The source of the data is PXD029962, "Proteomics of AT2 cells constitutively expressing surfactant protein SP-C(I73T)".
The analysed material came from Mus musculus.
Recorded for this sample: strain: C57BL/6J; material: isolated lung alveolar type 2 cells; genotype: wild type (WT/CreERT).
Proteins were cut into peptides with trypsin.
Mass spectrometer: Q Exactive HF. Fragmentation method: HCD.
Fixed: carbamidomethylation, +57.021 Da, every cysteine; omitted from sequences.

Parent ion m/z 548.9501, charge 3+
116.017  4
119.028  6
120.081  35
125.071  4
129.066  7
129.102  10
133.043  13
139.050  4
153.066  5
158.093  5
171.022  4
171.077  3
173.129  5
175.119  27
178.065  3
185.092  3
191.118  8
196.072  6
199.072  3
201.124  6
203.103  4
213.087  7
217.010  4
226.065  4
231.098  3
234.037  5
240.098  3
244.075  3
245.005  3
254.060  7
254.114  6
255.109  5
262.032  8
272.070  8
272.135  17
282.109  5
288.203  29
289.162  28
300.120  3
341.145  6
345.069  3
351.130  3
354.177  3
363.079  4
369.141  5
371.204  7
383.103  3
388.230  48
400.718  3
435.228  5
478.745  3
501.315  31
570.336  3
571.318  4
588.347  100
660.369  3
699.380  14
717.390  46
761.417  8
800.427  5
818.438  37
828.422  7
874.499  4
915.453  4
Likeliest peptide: FAGDKDHLTKEDLR, fairly high, 90%
Modified residues: none; Chemical formula: C71H113N21O24; Theoretical neutral mass: 1643.8267 Da; Explained intensity: 18%; Bonds covered: 5 of 13; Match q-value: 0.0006; Species: Mus musculus; Observed mass: 1643.828 Da; Stretches of unproven order: F1-H7, K10-D12
Interpreted peaks: y1 (175.119); y2 (288.203); y5 (660.369); y6 (761.417); y7 (874.499); y1-NH3 (158.093); a2 (191.118); immonium F (120.081)